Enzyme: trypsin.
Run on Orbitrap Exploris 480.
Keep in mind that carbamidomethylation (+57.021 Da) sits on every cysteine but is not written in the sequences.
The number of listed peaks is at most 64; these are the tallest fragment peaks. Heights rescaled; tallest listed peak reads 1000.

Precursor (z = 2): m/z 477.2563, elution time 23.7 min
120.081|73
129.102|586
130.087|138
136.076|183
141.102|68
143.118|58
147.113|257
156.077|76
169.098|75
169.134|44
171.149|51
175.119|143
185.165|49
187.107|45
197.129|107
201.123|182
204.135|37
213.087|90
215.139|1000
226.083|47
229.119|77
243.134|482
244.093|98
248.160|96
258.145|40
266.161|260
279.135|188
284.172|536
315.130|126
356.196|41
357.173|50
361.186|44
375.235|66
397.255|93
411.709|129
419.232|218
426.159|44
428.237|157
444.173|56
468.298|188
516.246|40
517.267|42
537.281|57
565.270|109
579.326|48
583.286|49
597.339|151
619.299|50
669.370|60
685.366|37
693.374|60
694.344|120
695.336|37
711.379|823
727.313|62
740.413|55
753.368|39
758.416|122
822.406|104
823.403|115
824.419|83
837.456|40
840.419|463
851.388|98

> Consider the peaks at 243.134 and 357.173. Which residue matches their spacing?
The gap amounts to 114.039; the matching residue is asparagine (N) at residue mass 114.043.

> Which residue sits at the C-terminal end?
K (lysine).

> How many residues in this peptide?
Number of residues: 8.

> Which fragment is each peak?
147.113 (y1 +K), 284.172 (y2 +H), 397.255 (y3 +I), 468.298 (y4 +A), 597.339 (y5 +E), 711.379 (y6 +N), 356.196 (y6²⁺), 840.419 (y7 +E), 243.134 (b2 +LE), 357.173 (b3 +N), 129.102 (y1-H2O), 130.087 (y1-NH3), 266.161 (y2-H2O), 579.326 (y5-H2O), 693.374 (y6-H2O), 694.344 (y6-NH3), 822.406 (y7-H2O), 823.403 (y7-NH3), 411.709 (y7-H2O²⁺), 215.139 (a2), 226.083 (int. EN-H2O), 244.093 (int. EN), 315.130 (int. NEA), 444.173 (int. ENEA)

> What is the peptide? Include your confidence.
LENEAIHK
Match confidence: confident, 99%

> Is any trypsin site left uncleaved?
No, none.

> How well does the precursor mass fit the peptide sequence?
The calculated m/z comes out at 477.2562, for an error of +0.3 ppm.